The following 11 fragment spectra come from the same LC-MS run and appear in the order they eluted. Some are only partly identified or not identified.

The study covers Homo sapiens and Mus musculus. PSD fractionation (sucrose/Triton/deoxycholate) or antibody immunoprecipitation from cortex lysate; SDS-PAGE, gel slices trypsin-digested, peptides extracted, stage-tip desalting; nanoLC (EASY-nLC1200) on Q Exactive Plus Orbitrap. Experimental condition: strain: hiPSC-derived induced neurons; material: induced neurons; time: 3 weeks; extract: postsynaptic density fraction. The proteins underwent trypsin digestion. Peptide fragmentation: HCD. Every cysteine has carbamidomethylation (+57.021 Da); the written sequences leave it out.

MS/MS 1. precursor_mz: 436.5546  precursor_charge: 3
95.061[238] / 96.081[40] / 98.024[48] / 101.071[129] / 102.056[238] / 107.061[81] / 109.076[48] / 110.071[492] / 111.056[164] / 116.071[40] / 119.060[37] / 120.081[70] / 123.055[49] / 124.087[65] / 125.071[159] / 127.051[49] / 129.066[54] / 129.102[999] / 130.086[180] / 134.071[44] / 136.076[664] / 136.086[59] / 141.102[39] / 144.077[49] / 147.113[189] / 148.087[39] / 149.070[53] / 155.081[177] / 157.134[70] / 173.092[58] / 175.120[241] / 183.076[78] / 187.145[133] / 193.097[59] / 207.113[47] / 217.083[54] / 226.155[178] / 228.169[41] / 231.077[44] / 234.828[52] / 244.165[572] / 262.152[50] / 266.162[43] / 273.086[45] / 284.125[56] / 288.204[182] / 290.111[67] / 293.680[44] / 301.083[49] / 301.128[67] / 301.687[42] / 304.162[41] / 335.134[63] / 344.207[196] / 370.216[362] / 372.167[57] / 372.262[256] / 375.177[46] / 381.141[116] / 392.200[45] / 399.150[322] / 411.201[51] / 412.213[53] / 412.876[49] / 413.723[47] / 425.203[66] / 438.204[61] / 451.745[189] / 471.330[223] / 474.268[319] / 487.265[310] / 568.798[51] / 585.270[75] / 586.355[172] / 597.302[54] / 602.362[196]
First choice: NGYAYHKGELR
How sure: almost certain
Could also be: none found
Molecular formula: C58H86N18O17
Assigned peaks:
102.056: Imm-E
110.071: Imm-H
136.076: Imm-Y
144.077: a2
175.120: y1
288.204: y2
301.687: y5(2+)
335.134: b3
370.216: y6(2+)
372.167: int(AYH)
451.745: y7(2+)
474.268: y4
487.265: y8(2+)
568.798: y9(2+)
597.302: y10(2+)
602.362: y5

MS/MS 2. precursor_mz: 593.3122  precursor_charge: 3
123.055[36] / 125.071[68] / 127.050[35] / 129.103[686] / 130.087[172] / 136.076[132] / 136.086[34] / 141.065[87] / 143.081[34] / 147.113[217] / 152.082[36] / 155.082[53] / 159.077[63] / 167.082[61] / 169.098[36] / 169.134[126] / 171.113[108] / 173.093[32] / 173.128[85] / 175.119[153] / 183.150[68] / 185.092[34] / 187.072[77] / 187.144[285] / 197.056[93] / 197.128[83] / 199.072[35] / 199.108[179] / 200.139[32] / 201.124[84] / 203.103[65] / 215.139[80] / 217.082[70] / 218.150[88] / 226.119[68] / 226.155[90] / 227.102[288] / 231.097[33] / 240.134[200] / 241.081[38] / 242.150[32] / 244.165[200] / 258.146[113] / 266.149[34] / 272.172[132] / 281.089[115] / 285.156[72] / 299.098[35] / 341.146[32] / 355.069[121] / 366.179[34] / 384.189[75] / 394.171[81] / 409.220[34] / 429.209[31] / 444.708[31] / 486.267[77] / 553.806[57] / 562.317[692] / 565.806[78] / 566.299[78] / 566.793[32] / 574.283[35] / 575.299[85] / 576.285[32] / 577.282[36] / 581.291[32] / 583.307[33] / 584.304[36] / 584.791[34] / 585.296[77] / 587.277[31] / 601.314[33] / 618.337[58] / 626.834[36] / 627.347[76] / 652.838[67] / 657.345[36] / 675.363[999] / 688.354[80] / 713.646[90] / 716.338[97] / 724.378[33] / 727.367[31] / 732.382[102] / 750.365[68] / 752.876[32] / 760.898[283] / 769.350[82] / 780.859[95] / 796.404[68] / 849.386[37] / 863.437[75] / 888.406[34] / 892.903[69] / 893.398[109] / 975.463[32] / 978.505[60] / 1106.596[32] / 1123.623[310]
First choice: GSLGNPEPVGRPAAEQAK
How sure: highly likely
Could also be: none found
Molecular formula: C75H124N24O26
Assigned peaks:
127.050: b2-H2O
129.103: y1-H2O
130.087: y1-NH3
147.113: y1
200.139: y2-H2O
201.124: y2-NH3
218.150: y2
240.134: b3-H2O
258.146: b3
285.156: int(LGN)
341.146: int(NPE)
429.209: b5
553.806: y11-NH3(2+)
562.317: y11(2+)
626.834: y12(2+)
675.363: y13(2+)
732.382: y14(2+)
760.898: y15(2+)
1106.596: y11-NH3
1123.623: y11

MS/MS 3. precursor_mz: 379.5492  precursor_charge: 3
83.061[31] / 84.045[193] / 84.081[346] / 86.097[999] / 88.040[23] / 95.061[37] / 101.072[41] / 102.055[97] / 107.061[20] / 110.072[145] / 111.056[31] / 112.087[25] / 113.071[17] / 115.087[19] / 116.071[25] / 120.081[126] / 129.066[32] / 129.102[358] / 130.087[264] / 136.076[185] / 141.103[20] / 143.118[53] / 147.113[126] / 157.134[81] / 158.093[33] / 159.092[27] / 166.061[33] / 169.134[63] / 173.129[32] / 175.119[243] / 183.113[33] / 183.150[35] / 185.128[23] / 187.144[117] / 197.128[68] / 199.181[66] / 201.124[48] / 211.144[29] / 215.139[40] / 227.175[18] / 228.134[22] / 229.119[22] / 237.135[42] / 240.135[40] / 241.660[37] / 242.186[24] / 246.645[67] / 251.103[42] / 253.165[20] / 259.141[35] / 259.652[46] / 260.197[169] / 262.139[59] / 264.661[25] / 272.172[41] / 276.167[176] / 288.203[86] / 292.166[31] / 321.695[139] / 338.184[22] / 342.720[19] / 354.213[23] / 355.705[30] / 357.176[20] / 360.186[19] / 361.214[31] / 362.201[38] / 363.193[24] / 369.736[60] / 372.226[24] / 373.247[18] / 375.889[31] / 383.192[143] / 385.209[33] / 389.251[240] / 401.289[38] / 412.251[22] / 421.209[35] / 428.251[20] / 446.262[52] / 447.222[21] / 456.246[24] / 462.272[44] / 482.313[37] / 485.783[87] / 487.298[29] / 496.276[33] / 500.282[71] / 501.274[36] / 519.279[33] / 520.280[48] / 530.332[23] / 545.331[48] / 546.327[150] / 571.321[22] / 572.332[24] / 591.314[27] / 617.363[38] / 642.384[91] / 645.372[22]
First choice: SGLYVIDLTR
How sure: highly likely
Could also be: none found
Molecular formula: C51H85N13O16
Assigned peaks:
86.097: Imm-L/I
88.040: Imm-D
112.087: Imm-R-NH3
136.076: Imm-Y
158.093: y1-NH3
175.119: y1
240.135: b3-H2O
259.141: y2-NH3
276.167: y2
372.226: y3-NH3
389.251: y3
421.209: b4
520.280: b5
617.363: y5

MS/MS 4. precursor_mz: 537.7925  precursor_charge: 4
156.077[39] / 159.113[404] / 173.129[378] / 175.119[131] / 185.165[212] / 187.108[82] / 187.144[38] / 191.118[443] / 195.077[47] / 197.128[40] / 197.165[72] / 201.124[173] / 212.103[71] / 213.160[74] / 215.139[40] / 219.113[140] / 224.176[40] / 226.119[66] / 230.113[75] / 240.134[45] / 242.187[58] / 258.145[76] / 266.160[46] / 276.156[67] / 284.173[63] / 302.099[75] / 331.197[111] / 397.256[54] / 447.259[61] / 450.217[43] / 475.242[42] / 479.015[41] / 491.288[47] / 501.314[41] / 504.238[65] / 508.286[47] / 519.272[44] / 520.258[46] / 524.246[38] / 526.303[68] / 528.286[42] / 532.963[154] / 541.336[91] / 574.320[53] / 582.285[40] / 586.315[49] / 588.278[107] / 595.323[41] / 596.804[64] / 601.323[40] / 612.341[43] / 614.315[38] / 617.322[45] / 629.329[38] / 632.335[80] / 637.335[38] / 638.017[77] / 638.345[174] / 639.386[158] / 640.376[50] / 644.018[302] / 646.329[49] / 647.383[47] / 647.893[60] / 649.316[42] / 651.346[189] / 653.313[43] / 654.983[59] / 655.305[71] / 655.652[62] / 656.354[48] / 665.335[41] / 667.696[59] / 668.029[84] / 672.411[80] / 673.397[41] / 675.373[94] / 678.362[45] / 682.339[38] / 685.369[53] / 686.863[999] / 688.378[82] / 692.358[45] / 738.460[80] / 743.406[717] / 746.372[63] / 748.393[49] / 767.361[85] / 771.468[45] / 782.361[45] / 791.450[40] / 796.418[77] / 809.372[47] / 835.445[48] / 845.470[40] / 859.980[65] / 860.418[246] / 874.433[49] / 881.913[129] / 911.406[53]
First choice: FAPNHTKELEDKVIELHK
How sure: almost certain
Could also be: none found
Molecular formula: C97H154N26O29
Assigned peaks:
191.118: a2
219.113: b2
266.160: y2-H2O
284.173: y2
397.256: y3
491.288: y8(2+)
508.286: y4-H2O
526.303: y4
639.386: y5
644.018: y16(3+)
667.696: y17(3+)
668.029: b17(3+)
738.460: y6
746.372: b13-H2O(2+)
791.450: y13(2+)
796.418: b7
859.980: y14(2+)

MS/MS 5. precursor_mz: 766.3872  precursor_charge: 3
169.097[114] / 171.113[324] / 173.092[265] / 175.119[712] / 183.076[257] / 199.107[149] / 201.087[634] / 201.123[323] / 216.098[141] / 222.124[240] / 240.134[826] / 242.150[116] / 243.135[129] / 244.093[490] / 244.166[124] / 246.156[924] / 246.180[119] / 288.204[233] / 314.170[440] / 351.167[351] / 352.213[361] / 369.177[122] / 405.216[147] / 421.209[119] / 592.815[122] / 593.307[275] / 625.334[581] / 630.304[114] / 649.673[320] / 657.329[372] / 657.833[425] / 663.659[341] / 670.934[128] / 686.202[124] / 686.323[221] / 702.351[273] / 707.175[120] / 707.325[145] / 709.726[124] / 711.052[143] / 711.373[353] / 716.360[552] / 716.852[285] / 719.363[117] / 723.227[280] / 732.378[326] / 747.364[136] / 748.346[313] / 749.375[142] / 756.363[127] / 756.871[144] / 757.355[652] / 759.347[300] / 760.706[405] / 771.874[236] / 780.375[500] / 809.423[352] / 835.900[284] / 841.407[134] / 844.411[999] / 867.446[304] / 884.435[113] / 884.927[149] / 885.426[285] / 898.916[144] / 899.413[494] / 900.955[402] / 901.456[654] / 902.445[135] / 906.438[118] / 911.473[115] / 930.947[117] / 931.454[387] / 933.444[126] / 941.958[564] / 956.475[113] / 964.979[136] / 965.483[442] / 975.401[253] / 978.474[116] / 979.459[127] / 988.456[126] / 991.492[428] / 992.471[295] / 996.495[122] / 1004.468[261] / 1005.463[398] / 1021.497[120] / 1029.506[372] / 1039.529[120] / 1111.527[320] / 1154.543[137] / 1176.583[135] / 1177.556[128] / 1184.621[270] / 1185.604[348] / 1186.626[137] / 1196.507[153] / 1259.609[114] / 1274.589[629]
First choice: (pyro)-QKEQLQQCQAEEEAGLLRR
How sure: highly likely
Could also be: none found
Molecular formula: C94H157N31O34S
Assigned peaks:
175.119: y1
222.124: b2-H2O
240.134: b2
242.150: int(AGL)
351.167: b3-H2O
369.177: b3
716.360: y12(2+)
760.706: precursor-NH3(3+)
771.874: y13-NH3(2+)
780.375: y13(2+)
835.900: y14-NH3(2+)
844.411: y14(2+)
900.955: y15(2+)
901.456: y15(2+) 13C
956.475: y16-NH3(2+)
964.979: y16(2+)
1029.506: y17(2+)

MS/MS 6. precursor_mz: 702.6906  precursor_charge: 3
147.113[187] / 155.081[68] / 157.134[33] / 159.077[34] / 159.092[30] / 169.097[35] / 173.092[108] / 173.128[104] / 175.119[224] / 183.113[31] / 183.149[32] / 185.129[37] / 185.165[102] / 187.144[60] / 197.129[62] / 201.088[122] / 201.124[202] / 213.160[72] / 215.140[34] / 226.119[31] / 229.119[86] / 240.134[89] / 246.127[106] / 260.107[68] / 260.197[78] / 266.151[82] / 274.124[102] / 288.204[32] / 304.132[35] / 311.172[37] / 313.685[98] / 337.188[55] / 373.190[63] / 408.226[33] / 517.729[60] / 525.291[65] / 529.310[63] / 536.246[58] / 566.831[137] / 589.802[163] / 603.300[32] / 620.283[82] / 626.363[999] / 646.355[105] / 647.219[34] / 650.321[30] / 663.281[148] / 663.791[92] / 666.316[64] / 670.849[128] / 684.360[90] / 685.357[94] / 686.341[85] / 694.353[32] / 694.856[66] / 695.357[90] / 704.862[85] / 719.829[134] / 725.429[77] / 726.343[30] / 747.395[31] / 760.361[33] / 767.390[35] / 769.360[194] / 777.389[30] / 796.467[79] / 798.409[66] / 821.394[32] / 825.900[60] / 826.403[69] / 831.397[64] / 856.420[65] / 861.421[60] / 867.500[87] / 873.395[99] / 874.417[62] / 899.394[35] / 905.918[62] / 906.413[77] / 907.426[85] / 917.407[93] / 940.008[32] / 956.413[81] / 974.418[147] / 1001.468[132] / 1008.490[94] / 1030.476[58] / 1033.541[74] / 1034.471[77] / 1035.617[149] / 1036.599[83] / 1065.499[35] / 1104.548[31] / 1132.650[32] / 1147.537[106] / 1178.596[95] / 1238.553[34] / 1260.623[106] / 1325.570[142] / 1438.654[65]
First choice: AASGGSGSENVGPPAAAVPGPLSR
How sure: highly likely
Could also be: none found
Molecular formula: C88H144N28O32
Assigned peaks:
175.119: y1
240.134: int(PAA)
266.151: int(PPA)
311.172: int(PAAA)
313.685: y6(2+)
337.188: int(PPAA)
408.226: int(PPAAA)
529.310: y5
566.831: y12(2+)
626.363: y6
725.429: y7
796.467: y8
867.500: y9
899.394: b11-H2O
917.407: b11
956.413: b12-H2O
974.418: b12
1132.650: y12

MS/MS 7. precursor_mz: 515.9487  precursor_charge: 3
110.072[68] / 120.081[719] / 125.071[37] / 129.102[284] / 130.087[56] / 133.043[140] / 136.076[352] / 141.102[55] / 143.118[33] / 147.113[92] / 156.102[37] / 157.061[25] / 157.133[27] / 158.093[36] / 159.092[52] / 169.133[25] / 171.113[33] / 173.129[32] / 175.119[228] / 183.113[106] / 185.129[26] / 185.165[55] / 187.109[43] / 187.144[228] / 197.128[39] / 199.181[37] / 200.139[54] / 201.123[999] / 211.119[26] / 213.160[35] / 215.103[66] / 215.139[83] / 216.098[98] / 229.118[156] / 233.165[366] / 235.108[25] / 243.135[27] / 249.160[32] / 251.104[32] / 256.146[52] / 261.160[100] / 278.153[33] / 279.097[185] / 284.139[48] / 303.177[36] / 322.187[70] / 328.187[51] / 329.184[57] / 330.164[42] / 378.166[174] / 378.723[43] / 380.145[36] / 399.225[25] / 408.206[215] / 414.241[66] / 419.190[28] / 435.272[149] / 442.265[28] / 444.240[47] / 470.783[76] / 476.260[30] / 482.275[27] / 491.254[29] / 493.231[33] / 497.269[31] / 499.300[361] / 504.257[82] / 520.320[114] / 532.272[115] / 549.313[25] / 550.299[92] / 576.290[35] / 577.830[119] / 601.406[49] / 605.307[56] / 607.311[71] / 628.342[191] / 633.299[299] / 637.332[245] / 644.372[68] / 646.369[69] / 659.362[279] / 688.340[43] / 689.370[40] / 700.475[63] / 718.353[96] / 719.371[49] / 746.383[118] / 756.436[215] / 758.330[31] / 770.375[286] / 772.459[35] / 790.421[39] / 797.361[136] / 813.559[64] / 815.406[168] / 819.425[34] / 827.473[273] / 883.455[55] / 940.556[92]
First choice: DLYDVLAKEPVQR
How sure: almost certain
Could also be: none found
Molecular formula: C69H112N18O22
Assigned peaks:
136.076: Imm-Y
158.093: y1-NH3
175.119: y1
201.123: a2
229.118: b2
303.177: y2
328.187: int(DVL)
329.184: int(AKE)
378.166: int(YDV)
378.723: y6(2+)
399.225: int(DVLA)
414.241: y7(2+)
442.265: int(LAKE)
470.783: y8(2+)
482.275: y4-NH3
491.254: int(LYDV)
499.300: y4
520.320: y9(2+)
577.830: y10(2+)
628.342: y5
659.362: y11(2+)
756.436: y6
827.473: y7
940.556: y8
Likely also present: ARFEELCSDLFR/3 at m/z 514.92, with y2 322.187, y3 435.272, b4 504.257, y4 550.299, b5 633.299, y5 637.332, b6 746.383, y6 797.361

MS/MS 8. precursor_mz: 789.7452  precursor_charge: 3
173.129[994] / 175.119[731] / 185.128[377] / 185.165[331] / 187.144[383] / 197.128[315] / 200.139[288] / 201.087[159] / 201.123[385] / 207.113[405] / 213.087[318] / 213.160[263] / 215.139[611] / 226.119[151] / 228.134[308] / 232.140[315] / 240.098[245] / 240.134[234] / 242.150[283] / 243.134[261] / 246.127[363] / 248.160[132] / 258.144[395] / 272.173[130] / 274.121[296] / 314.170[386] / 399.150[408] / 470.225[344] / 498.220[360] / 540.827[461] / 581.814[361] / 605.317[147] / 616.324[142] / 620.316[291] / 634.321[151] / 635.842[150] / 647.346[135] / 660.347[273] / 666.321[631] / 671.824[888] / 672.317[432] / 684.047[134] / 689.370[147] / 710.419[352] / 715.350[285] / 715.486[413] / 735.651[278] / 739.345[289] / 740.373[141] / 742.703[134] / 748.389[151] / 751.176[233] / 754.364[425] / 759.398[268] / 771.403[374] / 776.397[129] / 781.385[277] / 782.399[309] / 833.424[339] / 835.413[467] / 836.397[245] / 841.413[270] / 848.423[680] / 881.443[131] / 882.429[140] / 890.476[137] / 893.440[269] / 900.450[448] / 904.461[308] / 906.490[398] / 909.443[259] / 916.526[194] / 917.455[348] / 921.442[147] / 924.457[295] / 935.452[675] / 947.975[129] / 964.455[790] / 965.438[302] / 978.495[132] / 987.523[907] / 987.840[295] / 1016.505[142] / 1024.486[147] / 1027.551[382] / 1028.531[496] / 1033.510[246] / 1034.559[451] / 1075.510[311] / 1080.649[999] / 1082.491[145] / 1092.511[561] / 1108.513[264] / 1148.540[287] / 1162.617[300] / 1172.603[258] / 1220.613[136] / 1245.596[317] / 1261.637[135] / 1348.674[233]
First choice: IAEITHLQQQLQESQQM(ox)LGR
How sure: almost certain
Could also be: none found
Molecular formula: C99H167N31O34S
Assigned peaks:
175.119: y1
185.128: b2
232.140: y2
314.170: b3
581.814: b10(2+)
620.316: y5
647.346: b6-H2O
748.389: y6
835.413: y7
900.450: y8-CH4SO
906.490: b8
964.455: y8
1034.559: b9
1092.511: y9
1162.617: b10

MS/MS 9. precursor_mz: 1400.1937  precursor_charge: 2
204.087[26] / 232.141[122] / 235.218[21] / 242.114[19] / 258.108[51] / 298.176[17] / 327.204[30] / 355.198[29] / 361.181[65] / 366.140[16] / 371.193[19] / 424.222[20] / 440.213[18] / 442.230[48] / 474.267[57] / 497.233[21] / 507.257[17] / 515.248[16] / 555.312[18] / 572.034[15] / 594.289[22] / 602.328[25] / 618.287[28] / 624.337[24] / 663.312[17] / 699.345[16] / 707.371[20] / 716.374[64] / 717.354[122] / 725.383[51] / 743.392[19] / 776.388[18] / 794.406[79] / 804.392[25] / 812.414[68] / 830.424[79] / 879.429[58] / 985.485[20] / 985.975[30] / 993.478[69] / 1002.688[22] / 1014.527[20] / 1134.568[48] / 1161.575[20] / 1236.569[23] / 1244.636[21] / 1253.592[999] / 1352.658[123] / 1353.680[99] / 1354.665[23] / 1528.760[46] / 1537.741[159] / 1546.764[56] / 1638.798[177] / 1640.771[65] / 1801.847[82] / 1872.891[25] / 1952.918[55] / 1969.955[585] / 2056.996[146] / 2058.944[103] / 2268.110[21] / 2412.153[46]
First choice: TSSISGPLSPAYTGQVPYNYNQLEGR
How sure: highly likely
Could also be: none found
Molecular formula: C123H187N33O42
Assigned peaks:
232.141: y2
242.114: int(SGP)
258.108: b3-H2O
298.176: int(PLS)
355.198: int(ISGP)
361.181: y3
371.193: b4-H2O
474.267: y4
515.248: b6-H2O
602.328: y5
618.287: int(PAYTGQ)
699.345: y6-NH3
716.374: y6
725.383: b8-H2O
743.392: b8
812.414: b9-H2O
830.424: b9
879.429: y7
985.485: y17(2+)
993.478: y8
1161.575: b12
1236.569: y10-NH3
1244.636: b13-H2O
1253.592: y10
1352.658: y11
1528.760: b16-H2O
1537.741: y13
1546.764: b16
1638.798: y14
1801.847: y15
1872.891: y16
1952.918: y17-NH3
1969.955: y17
2056.996: y18

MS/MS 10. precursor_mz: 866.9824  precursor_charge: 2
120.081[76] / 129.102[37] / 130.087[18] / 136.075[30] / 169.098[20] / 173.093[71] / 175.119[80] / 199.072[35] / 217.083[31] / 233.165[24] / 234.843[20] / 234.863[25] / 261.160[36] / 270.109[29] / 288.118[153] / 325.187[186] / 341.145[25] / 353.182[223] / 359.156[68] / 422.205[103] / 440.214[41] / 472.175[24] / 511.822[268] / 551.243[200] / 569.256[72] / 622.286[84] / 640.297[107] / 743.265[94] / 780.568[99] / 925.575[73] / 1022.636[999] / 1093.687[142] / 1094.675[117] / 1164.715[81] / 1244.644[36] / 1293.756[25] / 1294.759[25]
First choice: (pyro)-QGALSEAAPPGTVIALVR
How sure: highly likely
Could also be: none found
Molecular formula: C77H129N21O24
Assigned peaks:
169.098: int(AP)
175.119: y1
199.072: int(SE-H2O)
217.083: int(SE)
270.109: int(SEA-H2O)
288.118: int(SEA)
325.187: a4
353.182: b4
359.156: int(SEAA)
422.205: b5-H2O
440.214: b5
511.822: y10(2+)
551.243: b6-H2O
569.256: b6
622.286: b7-H2O
640.297: b7
925.575: y9
1022.636: y10
1164.715: y12
1293.756: y13
1294.759: y13 13C

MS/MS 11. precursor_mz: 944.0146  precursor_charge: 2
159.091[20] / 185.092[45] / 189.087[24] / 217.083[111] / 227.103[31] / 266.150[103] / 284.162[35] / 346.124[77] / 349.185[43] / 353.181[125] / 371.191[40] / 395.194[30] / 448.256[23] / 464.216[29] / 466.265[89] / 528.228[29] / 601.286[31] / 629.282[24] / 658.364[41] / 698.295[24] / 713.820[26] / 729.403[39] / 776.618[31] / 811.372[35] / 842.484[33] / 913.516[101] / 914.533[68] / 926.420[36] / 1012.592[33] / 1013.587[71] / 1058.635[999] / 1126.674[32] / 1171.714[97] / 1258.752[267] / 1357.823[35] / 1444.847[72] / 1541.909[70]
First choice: SEEPSVSIPFLQTALLR
How sure: about even
Could also be: SEEPSVSLPFLQTALLR [about even]
I/L variants: identical fragment masses.
Assigned peaks, taking the likeliest candidate:
185.092: int(PS)
189.087: a2
217.083: b2
227.103: int(EP)
266.150: int(PSV-H2O)
284.162: int(PSV)
346.124: b3
371.191: int(PSVS)
601.286: a6
629.282: b6
698.295: b7-H2O
811.372: b8-H2O
1058.635: y9
1171.714: y10
1258.752: y11
1357.823: y12
1444.847: y13
1541.909: y14